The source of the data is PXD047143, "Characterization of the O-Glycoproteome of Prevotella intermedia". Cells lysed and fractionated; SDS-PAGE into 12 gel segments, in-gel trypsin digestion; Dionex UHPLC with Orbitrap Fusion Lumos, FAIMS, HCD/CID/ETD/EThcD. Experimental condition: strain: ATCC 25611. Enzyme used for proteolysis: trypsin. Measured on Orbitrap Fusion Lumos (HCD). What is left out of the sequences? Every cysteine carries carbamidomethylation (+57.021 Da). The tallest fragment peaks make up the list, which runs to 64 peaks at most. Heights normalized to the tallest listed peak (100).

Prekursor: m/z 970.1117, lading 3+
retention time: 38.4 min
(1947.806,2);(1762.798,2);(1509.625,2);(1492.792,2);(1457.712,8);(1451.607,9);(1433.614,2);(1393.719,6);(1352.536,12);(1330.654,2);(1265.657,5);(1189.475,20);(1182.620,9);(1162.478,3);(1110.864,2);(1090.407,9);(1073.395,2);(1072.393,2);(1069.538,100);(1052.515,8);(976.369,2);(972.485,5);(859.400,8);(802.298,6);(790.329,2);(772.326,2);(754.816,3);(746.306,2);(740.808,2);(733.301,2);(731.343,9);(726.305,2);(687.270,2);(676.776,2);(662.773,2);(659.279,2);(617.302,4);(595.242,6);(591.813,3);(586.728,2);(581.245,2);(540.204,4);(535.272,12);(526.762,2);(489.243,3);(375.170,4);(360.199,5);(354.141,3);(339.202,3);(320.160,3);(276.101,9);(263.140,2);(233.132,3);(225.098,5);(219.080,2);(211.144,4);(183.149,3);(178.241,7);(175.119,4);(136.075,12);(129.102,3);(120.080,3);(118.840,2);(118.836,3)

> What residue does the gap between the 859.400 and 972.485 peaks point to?
That is a gap of 113.085, so it matches leucine or isoleucine (L/I) (residue mass 113.084).

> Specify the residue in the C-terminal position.
R (arginine).

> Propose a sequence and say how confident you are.
SHEGEFDSSNVYVGAM[Oxidation]IPLQNQEGQR - confident

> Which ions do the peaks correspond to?
- 1069.538: y9
- 1189.475: b11
- 1352.536: b12
- 136.075: immonium Y
- 535.272: y9(2+)
- 276.101: internal-GAM[Oxidation]
- 1451.607: b13
- 731.343: y6
- 1182.620: y10
- 1090.407: b10
- 859.400: y7
- 1052.515: y9-NH3
- 1457.712: y13
- 1393.719: y13-CH4SO
- 595.242: b11(2+)
- 802.298: b7
- 972.485: y8
- 360.199: y3
- 225.098: b2
- 1265.657: y11-CH4SO
- 540.204: b5
- 375.170: internal-VGAM[Oxidation]
- 617.302: y5
- 175.119: y1
- 211.144: internal-IP
- 183.149: internal-IP-CO
- 120.080: immonium F
- 489.243: y4
- 354.141: b3
- 754.816: b14(2+)
- 320.160: internal-YVG
- 591.813: y10(2+)
- 339.202: internal-PLQ
- 1073.395: b10-H2O isotope
- 976.369: b9
- 1072.393: b10-H2O
- 263.140: internal-VY
- 1492.792: y14-CH4SO
- 687.270: b6
- 659.279: a6
- 790.329: b15(2+)
- 526.762: y9-NH3(2+)
- 676.776: b12(2+)
- 219.080: internal-AM[Oxidation]
- 586.728: b11-NH3(2+)
- 746.306: b14-NH3(2+)
- 726.305: b13(2+)

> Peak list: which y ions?
y1, y3, y4, y5, y6, y7, y8, y9, y10 and y13.

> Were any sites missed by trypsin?
No, none.

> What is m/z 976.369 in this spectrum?
m/z 976.369, ion b9, the first 9 residues (SHEGEFDSS), charge 1+.

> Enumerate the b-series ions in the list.
b2, b3, b5, b6, b7, b9, b10, b11, b12, b13, b14 and b15.